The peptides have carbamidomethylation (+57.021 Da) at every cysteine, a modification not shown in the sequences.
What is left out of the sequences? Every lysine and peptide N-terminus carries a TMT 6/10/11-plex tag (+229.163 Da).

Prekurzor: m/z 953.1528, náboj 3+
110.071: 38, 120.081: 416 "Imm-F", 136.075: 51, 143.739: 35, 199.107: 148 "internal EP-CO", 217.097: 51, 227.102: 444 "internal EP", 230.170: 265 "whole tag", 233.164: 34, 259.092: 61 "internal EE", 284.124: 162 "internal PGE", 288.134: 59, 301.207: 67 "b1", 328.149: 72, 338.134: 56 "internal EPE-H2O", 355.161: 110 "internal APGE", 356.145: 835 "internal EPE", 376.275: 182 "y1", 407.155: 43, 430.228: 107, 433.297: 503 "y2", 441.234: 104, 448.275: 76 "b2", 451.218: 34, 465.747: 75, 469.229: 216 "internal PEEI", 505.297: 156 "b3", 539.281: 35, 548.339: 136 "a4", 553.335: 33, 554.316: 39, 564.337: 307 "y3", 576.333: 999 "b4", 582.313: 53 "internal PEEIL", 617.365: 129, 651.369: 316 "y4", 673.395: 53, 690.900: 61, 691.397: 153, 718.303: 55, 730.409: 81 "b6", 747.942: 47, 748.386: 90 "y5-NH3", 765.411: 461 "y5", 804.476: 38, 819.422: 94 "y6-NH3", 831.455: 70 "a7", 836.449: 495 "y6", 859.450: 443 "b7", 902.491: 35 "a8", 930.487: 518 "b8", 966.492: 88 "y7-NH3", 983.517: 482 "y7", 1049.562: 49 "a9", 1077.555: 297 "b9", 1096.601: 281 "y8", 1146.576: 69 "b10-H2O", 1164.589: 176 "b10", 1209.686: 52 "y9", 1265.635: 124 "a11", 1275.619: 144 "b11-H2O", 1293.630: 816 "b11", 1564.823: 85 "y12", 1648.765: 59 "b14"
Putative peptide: AFGAPGEAFSEPEEILFANSMGK (very strong)
Modified residues: only the fixed ones | Formula: C124[13C]8H199N27[15N]2O39S | Mass error: -1.5 ppm | Intensity explained: 89% | Bond coverage: 19 of 22 | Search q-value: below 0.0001 | Protein match: Retroviral-like aspartic protease 1 (Asprv1, Q09PK2) | Residues: 170-192 | Neutral mass: 2856.437 Da | Residues the ladder does not order: P5-G6, P12-E14

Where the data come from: The sample material stems from Mus musculus. Sample details: strain: C57BL/6N; sex: male and female mixed in TMT set. The sample was digested using trypsin. Run on Orbitrap Exploris 240, fragmented with HCD.